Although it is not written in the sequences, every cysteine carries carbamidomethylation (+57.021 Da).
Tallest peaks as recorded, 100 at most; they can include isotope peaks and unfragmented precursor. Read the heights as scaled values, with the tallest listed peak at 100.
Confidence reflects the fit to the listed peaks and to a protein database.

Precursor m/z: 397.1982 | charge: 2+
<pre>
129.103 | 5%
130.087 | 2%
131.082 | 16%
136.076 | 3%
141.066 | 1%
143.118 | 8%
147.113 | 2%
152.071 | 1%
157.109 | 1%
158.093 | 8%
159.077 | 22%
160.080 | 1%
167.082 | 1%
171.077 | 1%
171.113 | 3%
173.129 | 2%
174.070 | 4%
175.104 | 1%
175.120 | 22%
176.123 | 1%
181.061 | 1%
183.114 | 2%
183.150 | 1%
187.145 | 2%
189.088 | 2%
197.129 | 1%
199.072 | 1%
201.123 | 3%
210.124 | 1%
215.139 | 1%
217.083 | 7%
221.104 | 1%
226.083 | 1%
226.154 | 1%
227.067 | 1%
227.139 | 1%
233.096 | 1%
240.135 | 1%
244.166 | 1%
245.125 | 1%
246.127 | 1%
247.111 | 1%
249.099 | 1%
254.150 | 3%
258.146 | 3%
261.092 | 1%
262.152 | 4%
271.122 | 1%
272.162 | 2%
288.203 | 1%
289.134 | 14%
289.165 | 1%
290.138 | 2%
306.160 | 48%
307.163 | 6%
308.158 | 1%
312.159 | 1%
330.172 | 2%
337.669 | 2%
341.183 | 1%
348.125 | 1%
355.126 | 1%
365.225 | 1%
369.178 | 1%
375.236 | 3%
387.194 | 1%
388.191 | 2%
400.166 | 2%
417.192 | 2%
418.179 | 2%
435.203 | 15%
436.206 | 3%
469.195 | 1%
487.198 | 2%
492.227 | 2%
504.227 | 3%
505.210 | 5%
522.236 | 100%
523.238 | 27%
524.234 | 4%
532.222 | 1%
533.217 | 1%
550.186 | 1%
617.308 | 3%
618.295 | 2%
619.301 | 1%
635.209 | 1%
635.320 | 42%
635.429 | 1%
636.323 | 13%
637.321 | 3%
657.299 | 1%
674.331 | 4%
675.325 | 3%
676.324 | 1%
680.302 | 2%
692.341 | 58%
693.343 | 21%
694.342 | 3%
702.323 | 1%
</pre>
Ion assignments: 175.120 y1; 306.160 y2; 435.203 y3; 522.236 y4; 635.320 y5; 692.341 y6; 159.077 b2; 272.162 b3; 157.109 y1-H2O; 158.093 y1-NH3; 289.134 y2-NH3; 417.192 y3-H2O; 418.179 y3-NH3; 504.227 y4-H2O; 505.210 y4-NH3; 617.308 y5-H2O; 618.295 y5-NH3; 674.331 y6-H2O; 337.669 y6-H2O++; 141.066 b2-H2O; 254.150 b3-H2O; 341.183 b4-H2O; 131.082 a2; 244.166 a3; 388.191 parent-H2O++; 143.118 int(GL-CO); 171.113 int(GL); 173.129 int(LS-CO); 183.114 int(LS-H2O); 189.088 int(SE-CO); 199.072 int(SE-H2O); 201.123 int(LS); 217.083 int(SE); 233.096 int(EM-CO); 240.135 int(GLS-H2O); 258.146 int(GLS); 261.092 int(EM); 348.125 int(SEM); 160.080 b2 isotope; 176.123 y1 isotope; 290.138 y2-NH3 isotope; 307.163 y2 isotope; 436.206 y3 isotope; 523.238 y4 isotope; 619.301 y5-NH3 isotope; 636.323 y5 isotope; 637.321 y5 2nd isotope; 693.343 y6 isotope; 694.342 y6 2nd isotope
Best hit: TGLSEMR (prob. 99%)
Modified residues: none
Formula: C31H56N10O12S
Precursor mass error: +2.3 ppm
Matched intensity: 88%
Cleavages seen: 6 of 6
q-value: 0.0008
Protein match: Alpha-crystallin B chain (CRYAB, P02511)
Position in protein: 63-69
Neutral mass: 792.382 Da
Specificity: one end was not made by the enzyme

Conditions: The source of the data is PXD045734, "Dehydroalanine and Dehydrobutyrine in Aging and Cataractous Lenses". Sample origin: Homo sapiens. Sample details: material: lens fiber cells; extract: urea-insoluble fraction. Digested with trypsin. Tandem mass spectra were obtained on Q Exactive by means of HCD fragmentation.